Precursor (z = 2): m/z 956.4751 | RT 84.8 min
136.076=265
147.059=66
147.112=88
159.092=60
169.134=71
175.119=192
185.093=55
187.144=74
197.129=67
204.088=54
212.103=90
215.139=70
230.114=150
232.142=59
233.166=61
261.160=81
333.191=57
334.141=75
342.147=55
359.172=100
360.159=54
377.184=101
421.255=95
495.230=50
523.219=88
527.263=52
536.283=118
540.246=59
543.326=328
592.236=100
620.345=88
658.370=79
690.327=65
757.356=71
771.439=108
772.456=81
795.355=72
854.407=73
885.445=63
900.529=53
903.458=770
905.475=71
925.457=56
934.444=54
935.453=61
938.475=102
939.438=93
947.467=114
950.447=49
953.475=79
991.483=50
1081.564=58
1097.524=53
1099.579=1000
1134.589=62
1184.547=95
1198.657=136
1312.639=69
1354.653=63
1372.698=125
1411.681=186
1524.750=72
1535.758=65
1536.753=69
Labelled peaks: y1 at 147.112, y5 at 620.345, y8 at 903.458, y10 at 1099.579, y11 at 1198.657, y12 at 1372.698, y13 at 1535.758, b2 at 230.114, b3 at 377.184, b4 at 540.246, y8-H2O at 885.445, y10-H2O at 1081.564, b2-H2O at 212.103, b3-H2O at 359.172, b3-NH3 at 360.159, b4-NH3 at 523.219, b6-H2O at 795.355, b8-H2O at 991.483, p-H2O(2+) at 947.467, int(VP-CO) at 169.134, int(VP) at 197.129, Y immonium at 136.076, W immonium at 159.092, y13 M+1 at 1536.753
Top hit: QTFYC(pam)VPVPGESTWVK (fairly confident)
PTMs: propionamide on C5
Monoisotopic mass: 1910.9237 Da
Share of listed intensity explained: 53%
Bond coverage: 8 of 15
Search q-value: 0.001
Source protein: Mini-chromosome maintenance complex-binding protein (MCMBP, Q9BTE3)
Location: 127-142
Order not fixed by the main ion series: Q1-T2, P7-V8, P9-E11, S12-V15

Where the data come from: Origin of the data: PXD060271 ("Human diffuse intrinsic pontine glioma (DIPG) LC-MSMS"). The sample is from Homo sapiens. The enzyme used for digestion was trypsin. Fragmentation: HCD; instrument: Q Exactive HF.